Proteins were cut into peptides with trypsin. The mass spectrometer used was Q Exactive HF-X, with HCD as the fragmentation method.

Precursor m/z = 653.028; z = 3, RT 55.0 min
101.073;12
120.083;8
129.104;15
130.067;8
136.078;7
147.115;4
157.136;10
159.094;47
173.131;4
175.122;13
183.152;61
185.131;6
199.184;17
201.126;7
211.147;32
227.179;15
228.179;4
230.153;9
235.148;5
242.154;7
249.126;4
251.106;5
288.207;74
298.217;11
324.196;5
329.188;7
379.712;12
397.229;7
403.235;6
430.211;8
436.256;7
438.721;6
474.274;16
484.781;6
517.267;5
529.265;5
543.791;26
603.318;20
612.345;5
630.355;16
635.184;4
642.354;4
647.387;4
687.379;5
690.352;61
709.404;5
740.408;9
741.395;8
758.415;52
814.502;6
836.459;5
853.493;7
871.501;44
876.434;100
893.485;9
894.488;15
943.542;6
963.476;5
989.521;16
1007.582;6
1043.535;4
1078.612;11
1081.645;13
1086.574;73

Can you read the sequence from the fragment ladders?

The 3+ precursor ion, m/z 653.028, has neutral mass 1956.062 Da.

y ladder as read from the C-terminus, with water plus a proton (19.018) as the base:
y1 175.122: +156.104 = R
y2 288.207: +113.085 = L/I
y3 403.235: +115.028 = D
y4 474.274: +71.039 = A
y5 603.318: +129.044 = E
y6 690.352: +87.034 = S
y7 876.434: +186.082 = W
y8 989.521: +113.087 = L/I
y9 1086.574: +97.053 = P
Last y -> MH+ (whole peptide): 870.50 = an unread stretch

b series, read from the N-terminus, beginning at a proton (1.007):
b2 230.153: +229.146 = a gap, perhaps K + T
b 517.267: +287.114 = a gap, perhaps T + W
b 630.355: +113.088 = L/I
b 758.415: +128.060 = Q
b 871.501: +113.086 = L/I
b 1081.645: +210.144 = a gap, perhaps L/I + P

The steps fix <229.146><287.114>LQLPLWSEADLR, where a mass stands for residues that they leave open. Leu and Ile weigh the same, so both are written L.

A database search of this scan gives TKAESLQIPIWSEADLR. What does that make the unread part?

229.146: TK, 229.143 by calculation
287.114: AES, 287.112 by calculation
Calculated mass 1956.032 Da; observed 1956.062 Da.

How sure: 99%
Fragment assignments:
* 101.073 = imm(Q)
* 159.094 = imm(W)
* 173.131 = int SL-CO
* 175.122 = y1
* 183.152 = int IP-CO
* 201.126 = int SL
* 211.147 = int IP
* 230.153 = b2
* 242.154 = int LQ
* 288.207 = y2
* 329.188 = int KAE
* 379.712 = b7²⁺
* 397.229 = int PIW
* 403.235 = y3
* 430.211 = y7-NH3²⁺
* 436.256 = b8²⁺
* 438.721 = y7²⁺
* 474.274 = y4
* 484.781 = b9²⁺
* 517.267 = b5
* 543.791 = y9²⁺
* 603.318 = y5
* 612.345 = b6-H2O
* 630.355 = b6
* 690.352 = y6
* 740.408 = b7-H2O
* 741.395 = b7-NH3
* 758.415 = b7
* 853.493 = b8-H2O
* 871.501 = b8
* 876.434 = y7
* 989.521 = y8
* 1081.645 = b10
* 1086.574 = y9